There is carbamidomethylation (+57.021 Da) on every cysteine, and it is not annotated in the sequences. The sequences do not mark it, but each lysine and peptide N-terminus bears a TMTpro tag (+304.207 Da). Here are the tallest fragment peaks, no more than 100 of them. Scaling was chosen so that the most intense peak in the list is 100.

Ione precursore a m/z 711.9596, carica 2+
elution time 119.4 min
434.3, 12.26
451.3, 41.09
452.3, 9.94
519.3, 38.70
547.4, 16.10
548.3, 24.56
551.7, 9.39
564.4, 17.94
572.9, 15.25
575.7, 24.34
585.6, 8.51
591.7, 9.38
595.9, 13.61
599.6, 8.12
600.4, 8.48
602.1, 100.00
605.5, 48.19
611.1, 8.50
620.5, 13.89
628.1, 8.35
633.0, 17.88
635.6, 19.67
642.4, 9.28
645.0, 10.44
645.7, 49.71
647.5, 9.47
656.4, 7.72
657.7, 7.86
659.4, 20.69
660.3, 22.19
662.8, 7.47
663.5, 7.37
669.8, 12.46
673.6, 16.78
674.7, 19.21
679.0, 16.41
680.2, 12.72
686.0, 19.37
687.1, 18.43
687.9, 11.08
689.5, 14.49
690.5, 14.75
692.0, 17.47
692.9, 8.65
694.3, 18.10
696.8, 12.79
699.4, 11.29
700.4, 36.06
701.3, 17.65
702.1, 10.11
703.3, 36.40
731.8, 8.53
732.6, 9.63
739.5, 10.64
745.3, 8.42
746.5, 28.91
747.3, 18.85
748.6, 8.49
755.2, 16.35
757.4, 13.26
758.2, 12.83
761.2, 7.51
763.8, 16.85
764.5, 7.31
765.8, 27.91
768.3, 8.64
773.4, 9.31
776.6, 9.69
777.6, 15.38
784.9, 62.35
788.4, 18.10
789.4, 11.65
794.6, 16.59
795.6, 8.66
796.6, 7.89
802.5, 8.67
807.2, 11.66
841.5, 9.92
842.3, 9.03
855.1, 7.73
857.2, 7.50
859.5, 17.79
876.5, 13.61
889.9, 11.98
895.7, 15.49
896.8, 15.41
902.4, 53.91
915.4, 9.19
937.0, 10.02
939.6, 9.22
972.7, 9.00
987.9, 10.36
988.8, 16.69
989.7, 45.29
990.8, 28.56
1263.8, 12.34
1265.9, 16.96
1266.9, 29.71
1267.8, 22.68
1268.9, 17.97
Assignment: EILQAIK
Confidence: 98%
Chemical formula: C53[13C]14H117N11[15N]4O17; Theoretical neutral mass: 1421.9103 Da; Error: -4.0 ppm; Neutral mass: 1421.905 Da
Fragment ions:
451.3 y1
564.4 y2
635.6 y3
876.5 y5
989.7 y6
434.3 b1
660.3 b3
788.4 b4
859.5 b5
642.4 b3-H2O
841.5 b5-H2O
519.3 a2
547.4 b2 or y2-NH3
972.7 b6 or y6-NH3
703.3 prec-H2O^2
452.3 y1 M+1
789.4 b4 M+1
990.8 y6 M+1

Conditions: The sample analysed here came from Homo sapiens. The sample: strain: HEK293A; material: cells; extract: streptavidin pulldown of biotinylated proteins; multiplexed conditions: Galphaq(Q209L)-TurboID, Galphaq(wild type)-TurboID, TurboID-CaaX control. Digested with trypsin. These are CID spectra acquired on Orbitrap Fusion. Fragment tolerance: 0.5 m/z.